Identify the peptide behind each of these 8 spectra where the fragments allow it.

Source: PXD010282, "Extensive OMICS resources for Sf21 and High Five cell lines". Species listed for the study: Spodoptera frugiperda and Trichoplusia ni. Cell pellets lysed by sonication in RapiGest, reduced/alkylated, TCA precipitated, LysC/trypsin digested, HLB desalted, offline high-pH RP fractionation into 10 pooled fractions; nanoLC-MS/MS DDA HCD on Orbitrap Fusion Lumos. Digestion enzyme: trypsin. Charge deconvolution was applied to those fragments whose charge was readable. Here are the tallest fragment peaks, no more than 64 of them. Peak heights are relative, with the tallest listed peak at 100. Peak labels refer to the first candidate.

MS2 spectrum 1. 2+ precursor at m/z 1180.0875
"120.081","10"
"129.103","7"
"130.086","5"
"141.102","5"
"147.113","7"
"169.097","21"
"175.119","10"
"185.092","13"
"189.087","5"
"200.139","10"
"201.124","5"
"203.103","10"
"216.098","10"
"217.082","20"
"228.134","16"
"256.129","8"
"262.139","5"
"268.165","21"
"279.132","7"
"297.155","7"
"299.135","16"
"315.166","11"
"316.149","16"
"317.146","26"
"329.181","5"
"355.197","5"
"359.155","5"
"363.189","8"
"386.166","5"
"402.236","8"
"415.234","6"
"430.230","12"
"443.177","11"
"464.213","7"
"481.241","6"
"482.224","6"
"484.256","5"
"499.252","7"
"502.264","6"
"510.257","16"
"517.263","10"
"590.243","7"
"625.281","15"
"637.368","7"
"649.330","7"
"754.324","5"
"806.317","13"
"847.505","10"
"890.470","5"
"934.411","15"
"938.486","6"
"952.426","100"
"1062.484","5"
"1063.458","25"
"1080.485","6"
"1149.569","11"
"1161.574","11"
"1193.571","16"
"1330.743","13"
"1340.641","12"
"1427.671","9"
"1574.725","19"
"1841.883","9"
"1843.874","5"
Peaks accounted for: 120.081 (F immonium), 129.103 (y1-H2O), 130.086 (y1-NH3), 141.102 (internal-PA-CO), 147.113 (y1), 169.097 (internal-PA), 185.092 (b2-H2O), 189.087 (internal-TD-CO), 200.139 (internal-NL-CO), 201.124 (internal-LS), 203.103 (b2), 216.098 (internal-TN), 217.082 (internal-TD), 228.134 (internal-NL), 256.129 (internal-SPA), 262.139 (y2), 268.165 (internal-PAV), 297.155 (internal-NLS-H2O), 299.135 (b3-H2O), 315.166 (internal-NLS), 317.146 (b3), 329.181 (internal-TNL), 355.197 (internal-SPAV), 363.189 (y3), 402.236 (a4), 415.234 (internal-PAVF), 430.230 (b4), 443.177 (internal-PTED), 499.252 (b5-H2O), 502.264 (internal-PAVFS), 510.257 (y4), 517.263 (b5), 590.243 (internal-PTEDF), 625.281 (y5), 649.330 (internal-PAVFSF), 754.324 (y6), 934.411 (y8-H2O), 952.426 (y8), 1062.484 (y9-H2O), 1063.458 (y9-NH3), 1080.485 (y9), 1193.571 (y10), 1340.641 (y11), 1427.671 (y12), 1574.725 (y13), 1841.883 (y16)
Ranking:
- TTNLSPAVFSFLQPTEDFTDK at M+1 | fairly confident
Calculated monoisotopic mass: 2357.1427 Da
Precursor neutral mass: 2358.160 Da (M+1 peak)

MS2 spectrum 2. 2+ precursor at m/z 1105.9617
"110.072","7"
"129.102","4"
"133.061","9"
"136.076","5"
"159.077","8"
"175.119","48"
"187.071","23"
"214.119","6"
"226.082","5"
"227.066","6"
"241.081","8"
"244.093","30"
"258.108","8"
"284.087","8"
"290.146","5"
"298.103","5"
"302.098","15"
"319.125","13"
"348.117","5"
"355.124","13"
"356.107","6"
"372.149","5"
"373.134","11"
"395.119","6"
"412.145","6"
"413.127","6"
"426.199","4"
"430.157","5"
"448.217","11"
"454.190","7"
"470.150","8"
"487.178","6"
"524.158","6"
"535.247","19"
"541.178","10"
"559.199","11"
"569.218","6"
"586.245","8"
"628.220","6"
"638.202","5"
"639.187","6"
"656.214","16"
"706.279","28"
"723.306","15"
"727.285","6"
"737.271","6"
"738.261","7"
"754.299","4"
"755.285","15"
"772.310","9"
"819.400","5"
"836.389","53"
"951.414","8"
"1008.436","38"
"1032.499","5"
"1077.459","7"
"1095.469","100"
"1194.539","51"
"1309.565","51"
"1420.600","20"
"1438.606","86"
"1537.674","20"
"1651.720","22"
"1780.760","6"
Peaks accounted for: 159.077 (a2), 175.119 (y1), 187.071 (b2), 284.087 (b3-H2O), 290.146 (y2), 302.098 (b3), 355.124 (internal-EDQ-H2O), 372.149 (internal-QEN), 373.134 (internal-EDQ), 412.145 (b4-H2O), 413.127 (b4-NH3), 430.157 (b4), 448.217 (y4), 487.178 (internal-DQEN), 535.247 (y5), 559.199 (b5), 656.214 (b6-NH3), 754.299 (b7-H2O), 755.285 (b7-NH3), 772.310 (b7), 1095.469 (p-H2O++)
Ranking:
- GEDQENVEDVSGDLWSGTDR at M+3 | leaning
- GEDQEN[Deamidated]VEDVSGDLWSGTDR at M+2 | doubtful
Deamidation and a 13C precursor both add about 1 Da.
Precursor neutral mass: 2209.909 Da (M+3 peak)

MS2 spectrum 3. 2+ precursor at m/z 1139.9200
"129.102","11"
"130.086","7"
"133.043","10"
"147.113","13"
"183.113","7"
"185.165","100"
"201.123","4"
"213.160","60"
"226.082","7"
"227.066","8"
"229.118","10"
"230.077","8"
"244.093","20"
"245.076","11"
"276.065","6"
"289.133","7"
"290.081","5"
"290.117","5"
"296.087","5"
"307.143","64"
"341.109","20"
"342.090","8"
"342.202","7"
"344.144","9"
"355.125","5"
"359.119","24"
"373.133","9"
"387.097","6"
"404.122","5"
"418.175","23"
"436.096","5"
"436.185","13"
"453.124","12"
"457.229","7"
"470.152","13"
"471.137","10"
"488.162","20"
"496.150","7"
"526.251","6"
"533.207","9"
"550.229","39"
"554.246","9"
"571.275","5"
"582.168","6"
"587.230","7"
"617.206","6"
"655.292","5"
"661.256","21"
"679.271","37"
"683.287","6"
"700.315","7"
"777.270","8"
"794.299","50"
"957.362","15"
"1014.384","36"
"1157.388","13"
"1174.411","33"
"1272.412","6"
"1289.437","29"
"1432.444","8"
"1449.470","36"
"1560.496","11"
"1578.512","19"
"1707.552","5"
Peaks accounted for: 129.102 (y1-H2O), 130.086 (y1-NH3), 133.043 (C(cam) immonium), 147.113 (y1), 185.165 (a2), 201.123 (internal-VE-CO), 213.160 (b2), 226.082 (internal-NE-H2O), 227.066 (internal-ED-H2O), 229.118 (internal-VE), 230.077 (internal-DN), 244.093 (internal-NE), 245.076 (internal-ED), 276.065 (internal-C[Carbamidomethyl]D), 289.133 (y2-H2O), 290.081 (internal-EC[Carbamidomethyl]), 290.117 (y2-NH3), 307.143 (y2), 341.109 (internal-EDN-H2O), 342.202 (b3), 344.144 (internal-VED), 355.125 (internal-NEE-H2O), 359.119 (internal-EDN), 373.133 (internal-NEE), 404.122 (internal-NEC[Carbamidomethyl]), 418.175 (y3-H2O), 436.096 (internal-C[Carbamidomethyl]DC[Carbamidomethyl]), 436.185 (y3), 457.229 (b4), 488.162 (internal-EDNE), 496.150 (internal-DC[Carbamidomethyl]GY), 533.207 (y4-NH3), 550.229 (y4), 554.246 (b5-NH3), 571.275 (b5), 661.256 (y5-H2O), 679.271 (y5), 683.287 (b6-NH3), 700.315 (b6), 777.270 (y6-NH3), 794.299 (y6), 957.362 (y7), 1014.384 (y8), 1157.388 (y9-NH3), 1174.411 (y9), 1272.412 (y10-NH3), 1289.437 (y10), 1432.444 (y11-NH3), 1449.470 (y11), 1560.496 (y12-H2O), 1578.512 (y12), 1707.552 (y13)
Ranking:
- IVEDNEEC[Carbamidomethyl]DC[Carbamidomethyl]GYDENEC[Carbamidomethyl]K at M+1 | confident
Calculated monoisotopic mass: 2276.8144 Da
Precursor neutral mass: 2277.825 Da (M+1 peak)

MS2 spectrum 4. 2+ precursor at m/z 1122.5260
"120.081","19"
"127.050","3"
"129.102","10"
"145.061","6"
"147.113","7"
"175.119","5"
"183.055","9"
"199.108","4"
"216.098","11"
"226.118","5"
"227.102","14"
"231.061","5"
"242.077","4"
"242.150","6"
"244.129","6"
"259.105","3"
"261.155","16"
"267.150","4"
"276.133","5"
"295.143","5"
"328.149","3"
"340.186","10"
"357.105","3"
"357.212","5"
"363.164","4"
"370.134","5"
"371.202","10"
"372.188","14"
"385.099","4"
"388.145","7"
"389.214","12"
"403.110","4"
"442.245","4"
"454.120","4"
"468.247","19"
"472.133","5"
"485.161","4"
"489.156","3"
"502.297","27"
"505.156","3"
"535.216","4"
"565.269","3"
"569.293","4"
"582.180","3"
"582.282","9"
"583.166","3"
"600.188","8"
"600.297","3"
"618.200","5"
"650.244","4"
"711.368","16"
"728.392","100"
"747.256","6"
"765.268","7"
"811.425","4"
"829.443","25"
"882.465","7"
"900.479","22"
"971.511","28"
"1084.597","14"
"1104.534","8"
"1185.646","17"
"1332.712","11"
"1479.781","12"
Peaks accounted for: 120.081 (F immonium), 127.050 (internal-GS-H2O), 129.102 (y1-H2O), 145.061 (internal-GS), 147.113 (y1), 199.108 (internal-TP), 216.098 (internal-SQ), 227.102 (internal-PE), 231.061 (b2), 242.150 (internal-LQ), 244.129 (y2-NH3), 261.155 (y2), 267.150 (internal-FF-CO), 276.133 (internal-QF), 295.143 (internal-FF), 328.149 (internal-TPE), 340.186 (internal-PEL), 357.212 (internal-TLAA), 363.164 (internal-SQF), 371.202 (y3-H2O), 372.188 (y3-NH3), 385.099 (b4-H2O), 388.145 (internal-N[Deamidated]GSQ), 389.214 (y3), 403.110 (b4), 468.247 (internal-PELQ), 472.133 (b5-H2O), 502.297 (y4), 600.188 (b6-H2O), 618.200 (b6), 711.368 (y6-NH3), 728.392 (y6), 747.256 (b7-H2O), 765.268 (b7), 811.425 (y7-H2O), 829.443 (y7), 882.465 (y8-H2O), 900.479 (y8), 971.511 (y9), 1084.597 (y10), 1185.646 (y11), 1332.712 (y12), 1479.781 (y13)
Ranking:
- DDN[Deamidated]GSQFFFTLAATPELQNK | fairly confident
Calculated monoisotopic mass: 2243.0382 Da
Precursor neutral mass: 2243.037 Da

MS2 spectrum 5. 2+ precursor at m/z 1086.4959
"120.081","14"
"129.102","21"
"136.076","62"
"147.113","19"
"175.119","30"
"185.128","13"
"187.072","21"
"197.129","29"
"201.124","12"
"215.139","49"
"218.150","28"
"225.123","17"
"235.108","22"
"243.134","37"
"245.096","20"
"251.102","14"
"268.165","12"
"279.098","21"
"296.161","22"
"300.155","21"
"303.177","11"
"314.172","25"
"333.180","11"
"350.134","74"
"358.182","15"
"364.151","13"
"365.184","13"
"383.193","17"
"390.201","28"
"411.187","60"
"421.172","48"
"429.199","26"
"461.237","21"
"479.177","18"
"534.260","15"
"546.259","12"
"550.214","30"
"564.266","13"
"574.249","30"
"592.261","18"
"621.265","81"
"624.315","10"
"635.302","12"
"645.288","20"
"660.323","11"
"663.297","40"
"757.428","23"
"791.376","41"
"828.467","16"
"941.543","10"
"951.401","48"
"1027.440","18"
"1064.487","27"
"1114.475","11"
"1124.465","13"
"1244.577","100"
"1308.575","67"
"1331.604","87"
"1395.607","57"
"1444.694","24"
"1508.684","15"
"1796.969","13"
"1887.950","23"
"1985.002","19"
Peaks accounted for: 129.102 (y1-H2O), 136.076 (Y immonium), 147.113 (y1), 185.128 (internal-IA), 187.072 (internal-AD), 201.124 (y2-NH3), 215.139 (a2), 218.150 (y2), 225.123 (b2-H2O), 235.108 (internal-YA), 243.134 (b2), 245.096 (internal-PM[Oxidation]), 251.102 (internal-DY-CO), 279.098 (internal-DY), 296.161 (b3-H2O), 300.155 (internal-IAD), 314.172 (b3), 333.180 (y3), 350.134 (internal-ADY), 358.182 (internal-PM[Oxidation]I), 390.201 (y4), 411.187 (b4-H2O), 421.172 (internal-ADYA), 429.199 (b4), 461.237 (y5), 564.266 (a5), 574.249 (b5-H2O), 592.261 (b5), 621.265 (y6), 635.302 (a6), 645.288 (b6-H2O), 663.297 (b6), 791.376 (y8), 951.401 (y9), 1064.487 (y10), 1244.577 (y12-CH4SO), 1308.575 (y12), 1331.604 (y13-CH4SO), 1395.607 (y13), 1444.694 (y14-CH4SO), 1508.684 (y14)
Ranking:
- EIADYAISPM[Oxidation]IC[Carbamidomethyl]GIC[Carbamidomethyl]AGDAK at M+1 | confident
Calculated monoisotopic mass: 2169.9745 Da
Precursor neutral mass: 2170.977 Da (M+1 peak)

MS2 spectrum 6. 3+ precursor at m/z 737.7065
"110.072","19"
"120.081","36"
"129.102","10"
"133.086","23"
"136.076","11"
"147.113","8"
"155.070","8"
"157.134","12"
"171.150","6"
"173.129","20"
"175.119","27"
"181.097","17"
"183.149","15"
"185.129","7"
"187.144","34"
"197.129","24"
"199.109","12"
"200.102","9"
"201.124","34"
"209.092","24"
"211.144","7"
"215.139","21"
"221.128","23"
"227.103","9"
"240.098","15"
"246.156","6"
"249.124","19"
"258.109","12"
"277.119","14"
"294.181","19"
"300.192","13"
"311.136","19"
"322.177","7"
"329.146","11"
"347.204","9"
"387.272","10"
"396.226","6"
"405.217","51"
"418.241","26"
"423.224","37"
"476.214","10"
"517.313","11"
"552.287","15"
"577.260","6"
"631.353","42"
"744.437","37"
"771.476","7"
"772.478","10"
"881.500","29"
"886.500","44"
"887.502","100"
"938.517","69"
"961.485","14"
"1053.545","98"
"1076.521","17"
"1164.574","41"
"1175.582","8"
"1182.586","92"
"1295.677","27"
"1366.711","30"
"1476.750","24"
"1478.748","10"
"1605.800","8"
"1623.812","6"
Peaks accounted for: 110.072 (H immonium), 120.081 (F immonium), 157.134 (internal-AI-CO), 175.119 (y1), 183.149 (internal-PL-CO), 185.129 (internal-AI), 187.144 (internal-LT-CO), 197.129 (internal-LT-H2O), 199.109 (a2), 200.102 (internal-QA), 209.092 (b2-H2O), 211.144 (internal-PL), 215.139 (internal-LT), 221.128 (internal-TF-CO), 227.103 (b2), 240.098 (internal-EQ-H2O), 246.156 (y2), 249.124 (internal-TF), 258.109 (internal-EQ), 277.119 (internal-FE), 311.136 (internal-EQA-H2O), 322.177 (b3-H2O), 329.146 (internal-EQA), 347.204 (y3), 418.241 (y4), 423.224 (b4-H2O), 476.214 (internal-FEQA), 517.313 (y5), 631.353 (y6), 744.437 (y7), 881.500 (y8), 938.517 (y9), 1053.545 (y10), 1164.574 (y11-H2O), 1182.586 (y11), 1295.677 (y12), 1366.711 (y13), 1476.750 (y14-H2O), 1605.800 (y15-H2O), 1623.812 (y15)
Ranking:
- EPLTFEQAIEN[Deamidated]GHLNVATAR | confident
Calculated monoisotopic mass: 2210.0968 Da
Precursor neutral mass: 2210.098 Da

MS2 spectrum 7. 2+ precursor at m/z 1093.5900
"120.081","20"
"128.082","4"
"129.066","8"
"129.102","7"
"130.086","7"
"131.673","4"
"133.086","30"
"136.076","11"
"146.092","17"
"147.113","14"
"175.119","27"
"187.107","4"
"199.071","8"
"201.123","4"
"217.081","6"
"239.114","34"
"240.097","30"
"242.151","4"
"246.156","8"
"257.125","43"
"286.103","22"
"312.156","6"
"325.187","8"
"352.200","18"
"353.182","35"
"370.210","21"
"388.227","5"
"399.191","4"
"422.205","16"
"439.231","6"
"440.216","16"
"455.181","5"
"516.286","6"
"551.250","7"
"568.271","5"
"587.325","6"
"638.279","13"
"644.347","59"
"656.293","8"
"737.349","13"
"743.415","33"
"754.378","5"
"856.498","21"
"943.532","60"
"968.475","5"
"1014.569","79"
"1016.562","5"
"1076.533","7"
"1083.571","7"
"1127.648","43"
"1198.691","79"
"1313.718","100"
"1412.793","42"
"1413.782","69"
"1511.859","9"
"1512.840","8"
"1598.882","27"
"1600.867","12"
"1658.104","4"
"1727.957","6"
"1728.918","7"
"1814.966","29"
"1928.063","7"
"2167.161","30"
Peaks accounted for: 129.066 (internal-GA), 175.119 (y1), 187.107 (internal-SV), 199.071 (internal-SE-H2O), 201.123 (internal-LS), 217.081 (internal-SE), 239.114 (b2-H2O), 240.097 (b2-NH3), 242.151 (internal-QL), 246.156 (y2), 257.125 (b2), 352.200 (b3-H2O), 353.182 (b3-NH3), 370.210 (b3), 388.227 (y4), 439.231 (b4-H2O), 440.216 (b4-NH3), 516.286 (y5), 568.271 (b5-H2O), 587.325 (y6), 644.347 (y7), 656.293 (b6-NH3), 743.415 (y8), 754.378 (b7-H2O), 856.498 (y9), 943.532 (y10), 968.475 (b9-H2O), 1014.569 (y11), 1083.571 (p-H2O++), 1127.648 (y12), 1198.691 (y13), 1313.718 (y14), 1412.793 (y15), 1511.859 (y16), 1598.882 (y17), 1814.966 (y19), 1928.063 (y20)
Ranking:
- QQLSESVVDALASLVGAQAAAR at M+2 | confident
Calculated monoisotopic mass: 2183.1546 Da
Precursor neutral mass: 2185.165 Da (M+2 peak)

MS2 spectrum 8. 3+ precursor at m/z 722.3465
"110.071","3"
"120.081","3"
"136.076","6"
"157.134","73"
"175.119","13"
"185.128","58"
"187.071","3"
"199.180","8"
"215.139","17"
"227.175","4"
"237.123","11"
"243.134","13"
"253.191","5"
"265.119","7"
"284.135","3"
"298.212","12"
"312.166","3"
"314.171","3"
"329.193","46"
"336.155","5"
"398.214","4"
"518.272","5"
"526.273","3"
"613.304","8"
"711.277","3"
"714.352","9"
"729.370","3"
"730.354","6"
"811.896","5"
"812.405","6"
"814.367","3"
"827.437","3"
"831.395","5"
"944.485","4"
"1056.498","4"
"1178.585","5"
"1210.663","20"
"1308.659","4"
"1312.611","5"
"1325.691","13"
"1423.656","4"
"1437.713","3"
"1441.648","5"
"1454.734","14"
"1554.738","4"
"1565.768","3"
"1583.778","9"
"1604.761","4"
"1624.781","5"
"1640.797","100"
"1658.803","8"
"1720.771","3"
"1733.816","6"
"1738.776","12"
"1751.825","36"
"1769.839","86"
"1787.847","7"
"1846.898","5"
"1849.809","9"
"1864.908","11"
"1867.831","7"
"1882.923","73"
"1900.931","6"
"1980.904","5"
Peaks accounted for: 157.134 (a2), 175.119 (y1), 185.128 (b2), 187.071 (internal-EG), 199.180 (internal-LL-CO), 215.139 (internal-LT), 227.175 (internal-LL), 243.134 (internal-LE), 298.212 (b3), 312.166 (y3-NH3), 329.193 (y3), 398.214 (y4-H3PO4), 526.273 (y5-H3PO4), 613.304 (y6-H3PO4), 711.277 (y6), 714.352 (y7-H3PO4), 827.437 (y8-H3PO4), 1210.663 (y11-H3PO4), 1325.691 (y12-H3PO4), 1423.656 (y12), 1437.713 (b13-NH3), 1583.778 (y14-H3PO4), 1640.797 (y15-H3PO4), 1720.771 (y15-H2O), 1738.776 (y15), 1769.839 (y16-H3PO4), 1849.809 (y16-H2O), 1867.831 (y16), 1882.923 (y17-H3PO4), 1980.904 (y17)
Ranking:
- ALLEGEEDRLNLTSQS[Phospho]PGR | fairly confident
Calculated monoisotopic mass: 2164.0161 Da
Precursor neutral mass: 2164.018 Da